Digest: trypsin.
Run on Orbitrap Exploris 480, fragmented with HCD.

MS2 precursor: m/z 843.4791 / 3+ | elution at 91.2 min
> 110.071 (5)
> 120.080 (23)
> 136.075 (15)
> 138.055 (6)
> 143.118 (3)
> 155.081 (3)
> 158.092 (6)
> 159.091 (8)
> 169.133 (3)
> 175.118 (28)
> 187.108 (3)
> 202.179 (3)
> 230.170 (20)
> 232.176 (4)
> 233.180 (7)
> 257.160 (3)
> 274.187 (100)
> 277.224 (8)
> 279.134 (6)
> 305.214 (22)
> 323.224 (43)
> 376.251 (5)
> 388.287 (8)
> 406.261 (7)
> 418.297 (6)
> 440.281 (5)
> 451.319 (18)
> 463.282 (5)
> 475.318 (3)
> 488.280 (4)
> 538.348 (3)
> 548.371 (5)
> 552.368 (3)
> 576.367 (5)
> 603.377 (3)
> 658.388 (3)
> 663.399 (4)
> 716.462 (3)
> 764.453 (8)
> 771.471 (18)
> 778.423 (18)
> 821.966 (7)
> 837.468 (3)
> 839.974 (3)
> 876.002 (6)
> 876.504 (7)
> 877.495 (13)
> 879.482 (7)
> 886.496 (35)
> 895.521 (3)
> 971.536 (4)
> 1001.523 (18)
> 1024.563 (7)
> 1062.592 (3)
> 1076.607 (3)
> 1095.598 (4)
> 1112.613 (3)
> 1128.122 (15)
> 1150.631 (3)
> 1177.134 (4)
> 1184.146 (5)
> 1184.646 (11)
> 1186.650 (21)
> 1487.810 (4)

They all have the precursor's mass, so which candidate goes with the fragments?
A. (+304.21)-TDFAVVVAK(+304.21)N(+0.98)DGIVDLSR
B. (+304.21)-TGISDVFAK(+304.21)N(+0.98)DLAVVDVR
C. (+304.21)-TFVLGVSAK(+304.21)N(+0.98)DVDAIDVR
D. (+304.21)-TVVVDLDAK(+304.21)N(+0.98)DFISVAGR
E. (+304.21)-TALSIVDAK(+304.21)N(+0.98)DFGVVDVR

Candidate B. How many b and y ions match? 3 for A, 21 for B, 4 for C, 2 for D and 6 for E.

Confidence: very strong, 99%
Fragment assignments:
274.19,y2
886.50,y8
175.12,y1
120.08,F immonium
305.21,whole tag
778.42,b5
1001.52,y9
771.47,y7
1128.12,b16++
877.50,b6
764.45,b9++
876.50,y13++ isotope
1024.56,b7
821.97,b10++
406.26,b1
879.48,b11++
876.00,y13++
158.09,y1-NH3
576.37,b3
548.37,a3
463.28,b2
1095.60,b8
971.54,b13++
663.40,b4
488.28,y4
257.16,y2-NH3
837.47,parent-H2O+++
658.39,y6